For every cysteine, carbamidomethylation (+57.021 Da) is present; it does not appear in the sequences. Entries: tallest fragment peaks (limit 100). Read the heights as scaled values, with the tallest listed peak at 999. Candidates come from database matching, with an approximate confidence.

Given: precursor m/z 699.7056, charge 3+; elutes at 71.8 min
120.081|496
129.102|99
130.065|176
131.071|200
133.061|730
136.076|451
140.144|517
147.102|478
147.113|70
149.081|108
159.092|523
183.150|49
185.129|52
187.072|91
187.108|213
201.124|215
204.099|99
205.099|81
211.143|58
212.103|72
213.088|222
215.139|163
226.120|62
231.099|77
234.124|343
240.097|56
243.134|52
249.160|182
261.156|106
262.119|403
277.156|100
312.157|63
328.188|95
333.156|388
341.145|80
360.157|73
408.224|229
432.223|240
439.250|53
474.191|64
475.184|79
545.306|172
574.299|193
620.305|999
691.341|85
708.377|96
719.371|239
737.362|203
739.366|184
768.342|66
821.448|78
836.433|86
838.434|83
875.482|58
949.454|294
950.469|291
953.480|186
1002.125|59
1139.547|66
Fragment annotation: 147.113 y1, 261.156 y2, 408.224 y3, 620.305 y5, 719.371 y6, 949.454 y8, 262.119 b2, 333.156 b3, 432.223 b4, 545.306 b5, 708.377 b6, 821.448 b7, 129.102 y1-H2O, 691.341 b6-NH3, 234.124 a2, 213.088 internal PD, 215.139 internal IT, 231.099 internal TE, 249.160 internal IY-CO, 277.156 internal IY, 312.157 internal VPD, 328.188 internal LVD, 360.157 internal PDF, 120.081 Imm-F, 136.076 Imm-Y
ID: NFAVIYLVDITEVPDFNK
Chance of being right: 0.99
PTMs: none
Calculated mass: 2096.0830 Da
Share of listed intensity explained: 51%
Bonds covered: 12 of 17
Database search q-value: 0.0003
From protein: Thioredoxin-like protein 4A (TXNL4A, P83876)
Location: 54-71
Organism: Homo sapiens
Precursor neutral mass: 2096.095 Da
Order not shown by the fragments: N1-F2, V8-I10, T11-E12, P14-D15

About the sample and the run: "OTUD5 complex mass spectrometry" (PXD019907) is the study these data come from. The analysed material came from Homo sapiens. Nuclear extracts of stable Flag-OTUD5 Hep3B cells; anti-Flag M2 bead immunoprecipitation; LC-MS/MS on Q Exactive HF (75 min gradient). Experimental condition: strain: Hep3B; material: nuclear extract; genotype: stable Flag-OTUD5 overexpression; treatment: bait: Flag-OTUD5; medium: DMEM with 10% FBS; extract: anti-Flag M2 immunoprecipitation. Peptides were produced with trypsin as the protease. Fragmentation by HCD; spectra measured on Q Exactive HF.